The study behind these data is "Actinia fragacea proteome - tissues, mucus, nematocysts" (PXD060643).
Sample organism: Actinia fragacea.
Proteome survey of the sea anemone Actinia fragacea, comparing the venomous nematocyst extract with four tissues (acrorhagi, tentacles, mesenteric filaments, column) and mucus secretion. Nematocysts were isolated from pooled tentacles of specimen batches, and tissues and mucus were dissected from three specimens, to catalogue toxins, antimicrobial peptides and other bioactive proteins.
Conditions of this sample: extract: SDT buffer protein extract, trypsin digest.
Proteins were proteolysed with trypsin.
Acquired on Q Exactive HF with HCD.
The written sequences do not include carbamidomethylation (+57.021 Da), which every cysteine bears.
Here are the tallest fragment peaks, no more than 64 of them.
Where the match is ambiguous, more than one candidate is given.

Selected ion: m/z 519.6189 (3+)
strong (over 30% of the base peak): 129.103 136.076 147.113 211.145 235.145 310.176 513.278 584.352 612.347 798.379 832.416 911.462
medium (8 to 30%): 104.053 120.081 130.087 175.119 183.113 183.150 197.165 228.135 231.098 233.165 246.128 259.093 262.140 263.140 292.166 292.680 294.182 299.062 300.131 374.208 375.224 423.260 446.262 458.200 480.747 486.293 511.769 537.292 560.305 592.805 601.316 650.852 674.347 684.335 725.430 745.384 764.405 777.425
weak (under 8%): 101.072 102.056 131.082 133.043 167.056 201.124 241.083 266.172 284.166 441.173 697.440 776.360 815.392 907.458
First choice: LRENVLSANNALDK
Posterior probability: 99%
Other possibilities: none found
Modifications: none
Error: +2.0 ppm
Matched intensity: 39%
Bonds covered: 10 of 13
Source protein: Major antigen-like (LOC116302483, A0A6P8IMP2)
Location: 1753-1766
Measured neutral mass: 1555.835 Da
Stretches of unproven order: L1-N4
Annotated peaks:
mz,ion
102.056,imm E
129.103,y1-H2O
130.087,y1-NH3
147.113,y1
262.140,y2
300.131,int ANN
375.224,y3
446.262,y4
513.278,b4
560.305,y5
584.352,a5
612.347,b5
674.347,y6
697.440,a6
725.430,b6
745.384,y7
815.392,y8-NH3
832.416,y8